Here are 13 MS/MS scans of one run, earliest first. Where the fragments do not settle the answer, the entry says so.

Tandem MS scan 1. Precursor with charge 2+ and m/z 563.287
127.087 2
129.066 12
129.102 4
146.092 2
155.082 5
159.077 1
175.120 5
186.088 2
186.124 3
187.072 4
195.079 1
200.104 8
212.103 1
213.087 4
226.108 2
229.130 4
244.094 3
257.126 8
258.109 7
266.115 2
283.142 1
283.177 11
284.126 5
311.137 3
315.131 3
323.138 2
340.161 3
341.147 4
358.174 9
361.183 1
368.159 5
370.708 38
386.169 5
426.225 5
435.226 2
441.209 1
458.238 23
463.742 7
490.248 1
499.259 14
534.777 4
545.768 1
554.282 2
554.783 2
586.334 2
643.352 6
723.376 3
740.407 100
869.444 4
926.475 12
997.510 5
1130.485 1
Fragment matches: 175.120 = y1 | 361.183 = y3 | 458.238 = y4 | 586.334 = y5 | 643.352 = y6 | 740.407 = y7 | 370.708 = y7++ | 869.444 = y8 | 435.226 = y8++ | 926.475 = y9 | 463.742 = y9++ | 997.510 = y10 | 499.259 = y10++ | 534.777 = y11++ | 129.066 = b2 | 200.104 = b3 | 257.126 = b4 | 386.169 = b5 | 441.209 = y4-NH3 | 723.376 = y7-NH3 | 426.225 = y8-H2O++ | 490.248 = y10-H2O++ | 368.159 = b5-H2O | 229.130 = a4 | 358.174 = a5 | 554.282 = precursor-H2O++ | 127.087 = int. PG-CO | 155.082 = int. PG | 159.077 = int. GE-CO | 186.124 = int. GK | 187.072 = int. GE | 258.109 = int. AGE | 266.115 = int. GEP-H2O | 283.177 = int. PGK | 284.126 = int. GEP | 341.147 = int. GEPG | 554.783 = precursor-H2O++ isotope
Peptide call: GAAGEPGKPGER
ID confidence: firm
Chemical formula: C46H76N16O17
Matched intensity: 91%

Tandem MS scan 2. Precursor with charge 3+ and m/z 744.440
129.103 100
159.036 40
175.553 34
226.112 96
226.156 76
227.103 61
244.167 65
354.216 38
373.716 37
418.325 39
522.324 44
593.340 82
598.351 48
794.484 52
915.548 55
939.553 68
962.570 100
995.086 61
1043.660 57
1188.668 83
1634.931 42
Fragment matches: 244.167 = y2 | 598.351 = y5 | 794.484 = y7 | 962.570 = y9 | 1188.668 = y11 | 939.553 = y18++ | 226.156 = b2 | 354.216 = b3 | 593.340 = b6 | 915.548 = b9 | 522.324 = b10++ | 129.103 = y1-H2O | 227.103 = int. PE
Peptide call: KPQPAAPPKKPEPAPVPEKPK
ID confidence: good
Chemical formula: C104H171N27O27
Matched intensity: 68%
Protein match: Titin (TTN, A0ABM5EUM0)

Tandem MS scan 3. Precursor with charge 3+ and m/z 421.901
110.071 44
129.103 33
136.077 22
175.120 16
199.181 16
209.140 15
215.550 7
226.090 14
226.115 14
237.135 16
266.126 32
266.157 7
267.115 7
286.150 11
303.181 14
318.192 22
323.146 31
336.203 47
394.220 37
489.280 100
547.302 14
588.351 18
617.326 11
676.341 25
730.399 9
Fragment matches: 175.120 = y1 | 303.181 = y2 | 489.280 = y4 | 588.351 = y5 | 237.135 = b2 | 336.203 = b3 | 547.302 = b5 | 676.341 = b6 | 286.150 = y2-NH3 | 318.192 = b3-H2O | 209.140 = a2 | 110.071 = immonium H
Peptide call: HVVPNEVSVQR
ID confidence: firm
Chemical formula: C54H90N18O17
Matched intensity: 59%
Protein match: Gelsolin (GSN, A0ABM5F7C1)

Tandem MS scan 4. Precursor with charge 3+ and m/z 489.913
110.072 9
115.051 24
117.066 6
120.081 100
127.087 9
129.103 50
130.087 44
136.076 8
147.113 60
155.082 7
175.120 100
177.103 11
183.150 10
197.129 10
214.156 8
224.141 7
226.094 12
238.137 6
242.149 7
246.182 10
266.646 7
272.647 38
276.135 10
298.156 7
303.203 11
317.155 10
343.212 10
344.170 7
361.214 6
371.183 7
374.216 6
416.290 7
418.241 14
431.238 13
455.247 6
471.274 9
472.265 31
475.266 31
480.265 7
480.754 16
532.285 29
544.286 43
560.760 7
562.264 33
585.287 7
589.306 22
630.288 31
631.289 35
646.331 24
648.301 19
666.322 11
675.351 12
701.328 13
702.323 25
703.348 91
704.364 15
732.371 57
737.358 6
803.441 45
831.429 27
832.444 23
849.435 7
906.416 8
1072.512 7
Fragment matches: 175.120 = y1 | 361.214 = y3 | 418.241 = y4 | 475.266 = y5 | 238.137 = y5++ | 532.285 = y6 | 266.646 = y6++ | 589.306 = y7 | 646.331 = y8 | 703.348 = y9 | 242.149 = b2 | 666.322 = b6 | 343.212 = y3-H2O | 224.141 = b2-H2O | 648.301 = b6-H2O | 214.156 = a2 | 136.076 = immonium Y
Peptide call: QLSSYSVGGGGGGSVR
ID confidence: firm
Chemical formula: C60H98N20O23
Matched intensity: 30%
Protein match: IF rod domain-containing protein (LOC110074871, A0ABM5GM12)

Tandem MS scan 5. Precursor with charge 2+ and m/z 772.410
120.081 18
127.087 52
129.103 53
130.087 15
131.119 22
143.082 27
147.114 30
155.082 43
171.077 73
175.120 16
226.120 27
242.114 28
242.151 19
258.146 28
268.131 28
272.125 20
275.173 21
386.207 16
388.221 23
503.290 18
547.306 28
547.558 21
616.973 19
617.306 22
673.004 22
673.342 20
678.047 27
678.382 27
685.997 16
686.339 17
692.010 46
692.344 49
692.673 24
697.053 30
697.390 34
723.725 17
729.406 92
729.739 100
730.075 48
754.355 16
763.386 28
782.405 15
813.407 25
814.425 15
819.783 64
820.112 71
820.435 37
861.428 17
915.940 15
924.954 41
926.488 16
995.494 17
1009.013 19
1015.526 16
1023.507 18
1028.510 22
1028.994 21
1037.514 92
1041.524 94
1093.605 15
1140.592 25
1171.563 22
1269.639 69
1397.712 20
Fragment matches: 147.114 = y1 | 275.173 = y2 | 503.290 = y4 | 813.407 = b7 | 926.488 = b8 | 1041.524 = b9 | 1140.592 = b10 | 1269.639 = b11 | 1397.712 = b12 | 129.103 = y1-H2O | 130.087 = y1-NH3 | 258.146 = y2-NH3 | 386.207 = y3-H2O | 1028.510 = y9-H2O | 1023.507 = b9-H2O
Peptide call: VRELEGELDVEQK
ID confidence: good
Chemical formula: C65H110N18O25
Matched intensity: 23%

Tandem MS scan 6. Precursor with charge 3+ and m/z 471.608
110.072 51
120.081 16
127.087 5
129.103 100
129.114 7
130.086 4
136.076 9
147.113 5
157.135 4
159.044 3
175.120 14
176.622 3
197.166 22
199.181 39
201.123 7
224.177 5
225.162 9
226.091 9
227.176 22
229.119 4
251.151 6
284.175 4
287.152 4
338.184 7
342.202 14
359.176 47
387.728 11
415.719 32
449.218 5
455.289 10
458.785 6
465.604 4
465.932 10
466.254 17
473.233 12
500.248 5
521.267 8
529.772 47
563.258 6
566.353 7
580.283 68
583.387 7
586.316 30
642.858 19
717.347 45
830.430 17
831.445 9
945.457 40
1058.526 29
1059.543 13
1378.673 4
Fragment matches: 175.120 = y1 | 338.184 = y2 | 580.283 = y4 | 717.347 = y5 | 359.176 = y5++ | 830.430 = y6 | 415.719 = y6++ | 945.457 = y7 | 473.233 = y7++ | 529.772 = y8++ | 586.316 = y9++ | 642.858 = y10++ | 583.387 = b5 | 449.218 = y3-NH3 | 563.258 = y4-NH3 | 521.267 = y8-NH3++ | 224.177 = b2-H2O | 225.162 = b2-NH3 | 566.353 = b5-NH3 | 465.604 = precursor-H2O+++ | 465.932 = precursor-NH3+++ | 199.181 = int. LI-CO | 201.123 = int. LD-CO | 227.176 = int. LI | 229.119 = int. LD | 251.151 = int. LH | 342.202 = int. ILD | 455.289 = int. LILD | 110.072 = immonium H | 129.114 = immonium R | 136.076 = immonium Y
Peptide call: KLILDLHNQYR
ID confidence: firm
Chemical formula: C64H105N19O17
Matched intensity: 69%

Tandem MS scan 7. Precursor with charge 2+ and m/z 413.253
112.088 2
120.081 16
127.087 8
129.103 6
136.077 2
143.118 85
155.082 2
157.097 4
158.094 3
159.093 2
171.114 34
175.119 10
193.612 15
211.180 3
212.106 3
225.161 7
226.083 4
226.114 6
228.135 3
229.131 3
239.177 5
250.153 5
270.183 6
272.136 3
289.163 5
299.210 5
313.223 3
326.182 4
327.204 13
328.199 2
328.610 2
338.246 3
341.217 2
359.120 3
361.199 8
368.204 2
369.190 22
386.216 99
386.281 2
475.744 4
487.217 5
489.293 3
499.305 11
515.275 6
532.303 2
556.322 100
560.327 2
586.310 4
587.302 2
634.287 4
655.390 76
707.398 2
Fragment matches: 175.119 = y1 | 289.163 = y3 | 386.216 = y4 | 193.612 = y4++ | 499.305 = y5 | 250.153 = y5++ | 556.322 = y6 | 655.390 = y7 | 328.199 = y7++ | 171.114 = b2 | 270.183 = b3 | 327.204 = b4 | 158.094 = y1-NH3 | 272.136 = y3-NH3 | 368.204 = y4-H2O | 369.190 = y4-NH3 | 143.118 = a2 | 299.210 = a4 | 127.087 = int. PG-CO | 129.103 = int. VG-CO | 155.082 = int. PG | 157.097 = int. VG | 212.106 = int. PGG | 112.088 = immonium R-NH3
Peptide call: GIVGLPGGR
ID confidence: firm
Chemical formula: C36H64N12O10
Matched intensity: 82%
Protein match: Collagen alpha-1(III) chain (COL3A1, A0A6J0UH75)

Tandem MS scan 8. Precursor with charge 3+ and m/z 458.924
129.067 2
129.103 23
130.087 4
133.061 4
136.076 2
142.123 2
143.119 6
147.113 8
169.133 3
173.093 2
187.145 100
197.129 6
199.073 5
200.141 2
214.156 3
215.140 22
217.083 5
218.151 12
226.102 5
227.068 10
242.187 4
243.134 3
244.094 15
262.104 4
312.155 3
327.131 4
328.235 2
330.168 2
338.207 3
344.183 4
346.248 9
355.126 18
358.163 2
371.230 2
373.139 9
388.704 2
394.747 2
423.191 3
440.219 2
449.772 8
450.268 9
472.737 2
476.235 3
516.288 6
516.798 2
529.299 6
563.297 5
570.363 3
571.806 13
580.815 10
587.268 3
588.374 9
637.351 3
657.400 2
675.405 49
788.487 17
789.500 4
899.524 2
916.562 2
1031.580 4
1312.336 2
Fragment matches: 147.113 = y1 | 218.151 = y2 | 346.248 = y3 | 588.374 = y5 | 675.405 = y6 | 338.207 = y6++ | 788.487 = y7 | 394.747 = y7++ | 916.562 = y8 | 1031.580 = y9 | 516.288 = y9++ | 580.815 = y10++ | 637.351 = y11++ | 215.140 = b2 | 344.183 = b3 | 587.268 = b5 | 129.103 = y1-H2O | 130.087 = y1-NH3 | 200.141 = y2-H2O | 328.235 = y3-H2O | 570.363 = y5-H2O | 657.400 = y6-H2O | 899.524 = y8-NH3 | 449.772 = y8-H2O++ | 450.268 = y8-NH3++ | 571.806 = y10-H2O++ | 197.129 = b2-H2O | 187.145 = a2 | 199.073 = int. SE-H2O | 217.083 = int. SE | 242.187 = int. LK | 243.134 = int. LE | 244.094 = int. DQ | 312.155 = int. LSE-H2O | 330.168 = int. LSE | 355.126 = int. EDQ-H2O | 358.163 = int. LED | 371.230 = int. ELK | 373.139 = int. EDQ
Peptide call: TLEDQLSELKAK
ID confidence: firm
Chemical formula: C59H103N15O22
Matched intensity: 84%
Protein match: Myosin-3 (LOC110075072, A0ABM5FM89)

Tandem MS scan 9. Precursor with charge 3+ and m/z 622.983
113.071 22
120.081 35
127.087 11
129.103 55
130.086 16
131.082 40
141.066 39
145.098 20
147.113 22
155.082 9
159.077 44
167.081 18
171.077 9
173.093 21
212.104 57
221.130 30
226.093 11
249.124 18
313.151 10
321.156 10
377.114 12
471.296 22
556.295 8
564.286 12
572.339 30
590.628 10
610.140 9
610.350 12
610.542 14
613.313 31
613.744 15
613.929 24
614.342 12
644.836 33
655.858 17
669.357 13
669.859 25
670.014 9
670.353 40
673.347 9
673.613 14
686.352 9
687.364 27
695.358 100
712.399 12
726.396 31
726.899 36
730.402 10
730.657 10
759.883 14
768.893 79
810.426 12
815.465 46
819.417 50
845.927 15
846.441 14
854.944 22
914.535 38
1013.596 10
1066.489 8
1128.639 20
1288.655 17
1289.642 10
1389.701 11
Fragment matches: 147.113 = y1 | 471.296 = y4 | 572.339 = y5 | 687.364 = y6 | 815.465 = y7 | 914.535 = y8 | 1013.596 = y9 | 1128.639 = y10 | 1288.655 = y11 | 644.836 = y11++ | 1389.701 = y12 | 695.358 = y12++ | 768.893 = y13++ | 819.417 = y14++ | 854.944 = y15++ | 159.077 = b2 | 129.103 = y1-H2O | 130.086 = y1-NH3 | 669.357 = y6-H2O | 670.353 = y6-NH3 | 556.295 = y10-NH3++ | 686.352 = y12-H2O++ | 759.883 = y13-H2O++ | 845.927 = y15-H2O++ | 141.066 = b2-H2O | 212.104 = b3-H2O | 313.151 = b4-H2O | 131.082 = a2 | 145.098 = int. TA-CO | 155.082 = int. TA-H2O | 173.093 = int. TA | 221.130 = int. TF-CO | 249.124 = int. TF | 377.114 = int. TC[+57.0215]D | 120.081 = immonium F
Peptide call: GTATFTC[+57.0215]DVVKDTPNIK
ID confidence: firm
Chemical formula: C80H131N21O28S
Matched intensity: 70%
Protein match: Titin (TTN, A0ABM5EUM0)

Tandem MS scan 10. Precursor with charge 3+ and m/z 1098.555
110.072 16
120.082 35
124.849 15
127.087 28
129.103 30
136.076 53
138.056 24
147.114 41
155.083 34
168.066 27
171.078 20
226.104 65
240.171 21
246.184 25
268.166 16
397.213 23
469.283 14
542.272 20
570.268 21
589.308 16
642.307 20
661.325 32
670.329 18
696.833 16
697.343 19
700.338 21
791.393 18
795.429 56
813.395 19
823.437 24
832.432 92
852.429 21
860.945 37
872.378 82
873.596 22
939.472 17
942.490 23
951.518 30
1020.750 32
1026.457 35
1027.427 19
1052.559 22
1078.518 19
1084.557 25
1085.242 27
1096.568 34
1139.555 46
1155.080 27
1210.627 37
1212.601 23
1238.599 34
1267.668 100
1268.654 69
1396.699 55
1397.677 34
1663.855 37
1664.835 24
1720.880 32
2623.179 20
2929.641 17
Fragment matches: 147.114 = y1 | 246.184 = y2 | 795.429 = y7 | 951.518 = y9 | 1052.559 = y10 | 1210.627 = y12 | 1267.668 = y13 | 1396.699 = y14 | 1663.855 = y17 | 832.432 = y17++ | 1720.880 = y18 | 860.945 = y18++ | 942.490 = y19++ | 700.338 = b7 | 872.378 = b9 | 1026.457 = b11 | 1139.555 = b12 | 1238.599 = b13 | 823.437 = y17-H2O++ | 852.429 = y18-NH3++ | 129.103 = a2 | 127.087 = int. PG-CO | 155.083 = int. PG | 268.166 = int. PGL | 120.082 = immonium F | 136.076 = immonium Y
Peptide call: VGEQSQAGDPGLVTAYGPGLEGGTTGVSSEFVVK
ID confidence: good
Chemical formula: C143H225N37O52
Matched intensity: 56%
Protein match: Filamin-C isoform X1 (FLNC, A0ABM5GLI9)

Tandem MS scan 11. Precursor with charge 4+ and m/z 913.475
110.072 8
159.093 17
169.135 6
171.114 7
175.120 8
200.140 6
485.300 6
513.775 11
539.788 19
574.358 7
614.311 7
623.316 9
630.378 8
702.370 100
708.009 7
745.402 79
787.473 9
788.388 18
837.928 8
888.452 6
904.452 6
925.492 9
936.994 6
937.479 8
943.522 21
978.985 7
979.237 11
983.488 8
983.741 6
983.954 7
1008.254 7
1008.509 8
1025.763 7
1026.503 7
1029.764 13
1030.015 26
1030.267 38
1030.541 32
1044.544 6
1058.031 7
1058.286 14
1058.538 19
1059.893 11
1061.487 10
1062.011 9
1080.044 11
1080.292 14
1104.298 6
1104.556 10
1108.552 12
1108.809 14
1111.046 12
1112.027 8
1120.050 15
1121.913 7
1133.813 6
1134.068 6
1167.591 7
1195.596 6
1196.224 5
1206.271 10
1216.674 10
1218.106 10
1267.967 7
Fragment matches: 574.358 = y6 | 787.473 = y8 | 1216.674 = y12 | 171.114 = b2 | 983.488 = b18++ | 1120.050 = b21++ | 1218.106 = b23++ | 1026.503 = b29+++ | 888.452 = b16-H2O++ | 1111.046 = b21-H2O++ | 110.072 = immonium H | 159.093 = immonium W
Peptide call: LGIHPLSC[+57.0215]HGWIVGEHGDSSVPVWSGVNVAGVSLK
ID confidence: tentative

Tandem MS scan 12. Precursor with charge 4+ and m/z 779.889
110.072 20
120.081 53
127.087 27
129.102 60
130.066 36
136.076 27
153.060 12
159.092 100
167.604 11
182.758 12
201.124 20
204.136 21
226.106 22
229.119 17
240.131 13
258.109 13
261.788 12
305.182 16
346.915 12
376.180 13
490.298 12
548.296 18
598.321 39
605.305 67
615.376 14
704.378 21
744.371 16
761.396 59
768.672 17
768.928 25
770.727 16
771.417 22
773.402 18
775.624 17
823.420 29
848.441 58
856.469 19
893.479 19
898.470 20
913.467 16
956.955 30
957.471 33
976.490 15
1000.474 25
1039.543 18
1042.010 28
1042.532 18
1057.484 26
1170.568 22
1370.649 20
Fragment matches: 204.136 = y2 | 305.182 = y3 | 548.296 = y5 | 605.305 = y6 | 704.378 = y7 | 761.396 = y8 | 848.441 = y9 | 1000.474 = b9 | 1057.484 = b10 | 1170.568 = b11 | 1370.649 = b13 | 956.955 = b18++ | 1042.010 = b20++ | 129.102 = y1-H2O | 744.371 = y8-NH3 | 775.624 = precursor-NH3++++ | 201.124 = int. VE-CO | 229.119 = int. VE | 258.109 = int. AEG | 110.072 = immonium H | 120.081 = immonium F | 159.092 = immonium W
Peptide call: MLAVHDGFEGLAEGKVEEIGWSGVGGWTGK
ID confidence: good
Chemical formula: C140H210N36O43S
Matched intensity: 57%
Protein match: ATP-dependent 6-phosphofructokinase (LOC110071755, A0ABM5FPD7)

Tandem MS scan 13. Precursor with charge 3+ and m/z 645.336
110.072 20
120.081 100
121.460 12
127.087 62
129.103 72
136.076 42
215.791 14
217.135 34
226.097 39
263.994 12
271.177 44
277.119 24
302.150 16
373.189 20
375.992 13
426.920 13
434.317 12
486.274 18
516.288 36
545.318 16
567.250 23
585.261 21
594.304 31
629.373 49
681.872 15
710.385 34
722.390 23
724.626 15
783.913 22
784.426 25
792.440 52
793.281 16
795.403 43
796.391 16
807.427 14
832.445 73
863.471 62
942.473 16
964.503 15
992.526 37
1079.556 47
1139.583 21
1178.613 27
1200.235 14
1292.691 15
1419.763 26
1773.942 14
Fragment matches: 516.288 = y4 | 629.373 = y5 | 792.440 = y6 | 863.471 = y7 | 992.526 = y8 | 1139.583 = y9 | 585.261 = b5 | 795.403 = b7 | 942.473 = b8 | 271.177 = y2-NH3 | 567.250 = b5-H2O | 120.081 = immonium F | 136.076 = immonium Y
Peptide call: QNNIDPLFEAYINNLR
ID confidence: good
Chemical formula: C86H132N24O27
Matched intensity: 40%
Protein match: Keratin, type II cytoskeletal 6A-like (LOC110090296, A0A6J0VBD4)

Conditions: Organisms in this study: Anolis carolinensis and Pogona vitticeps. The study tests whether genes linked to claws (hair keratin homologs and epidermal differentiation complex genes EDYM1 and EDCCs) are expressed as proteins in lizard claws. Claws or claw-bearing toes and skin of the green anole and bearded dragon were compared by shotgun proteomics. Conditions of this sample: material: back skin. Cleavage enzyme: trypsin. Fragmentation by HCD; spectra measured on Orbitrap Exploris 480.